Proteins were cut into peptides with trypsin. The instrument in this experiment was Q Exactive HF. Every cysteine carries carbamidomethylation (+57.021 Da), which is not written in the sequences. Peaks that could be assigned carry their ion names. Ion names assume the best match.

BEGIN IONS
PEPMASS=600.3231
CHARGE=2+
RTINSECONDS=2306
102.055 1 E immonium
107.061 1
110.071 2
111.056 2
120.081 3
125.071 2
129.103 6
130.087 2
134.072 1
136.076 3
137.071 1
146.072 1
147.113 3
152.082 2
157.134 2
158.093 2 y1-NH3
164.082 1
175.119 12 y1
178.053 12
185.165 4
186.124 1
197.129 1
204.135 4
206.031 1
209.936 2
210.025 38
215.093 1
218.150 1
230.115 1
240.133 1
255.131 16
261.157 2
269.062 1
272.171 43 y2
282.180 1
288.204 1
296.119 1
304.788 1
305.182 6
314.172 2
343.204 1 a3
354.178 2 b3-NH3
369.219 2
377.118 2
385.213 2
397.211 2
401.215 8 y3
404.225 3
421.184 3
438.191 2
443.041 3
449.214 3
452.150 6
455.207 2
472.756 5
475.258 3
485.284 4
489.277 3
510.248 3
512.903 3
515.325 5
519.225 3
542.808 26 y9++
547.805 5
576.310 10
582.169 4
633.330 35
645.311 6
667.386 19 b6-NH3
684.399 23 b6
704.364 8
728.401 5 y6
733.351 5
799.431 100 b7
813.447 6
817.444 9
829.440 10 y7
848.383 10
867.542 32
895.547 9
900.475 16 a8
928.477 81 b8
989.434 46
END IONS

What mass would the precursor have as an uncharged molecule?
Using (m/z − 1.00728) × 2, the mass is 1198.632 Da.

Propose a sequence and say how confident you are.
DRVTVLDEPR
Match probability: 0.98

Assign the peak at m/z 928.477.
The ion at m/z 928.477 is b8, corresponding to the first 8 residues (DRVTVLDE), charge 1+.

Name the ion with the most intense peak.
Ion: b7. m/z: 799.431. Corresponds to the first 7 residues (DRVTVLD), charge 1+.

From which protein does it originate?
N-acetylglucosaminylphosphatidylinositol deacetylase (CHLRE_06g300100v5, A0A2K3DQW6), residues 97 to 106.

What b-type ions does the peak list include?
b6, b7 and b8.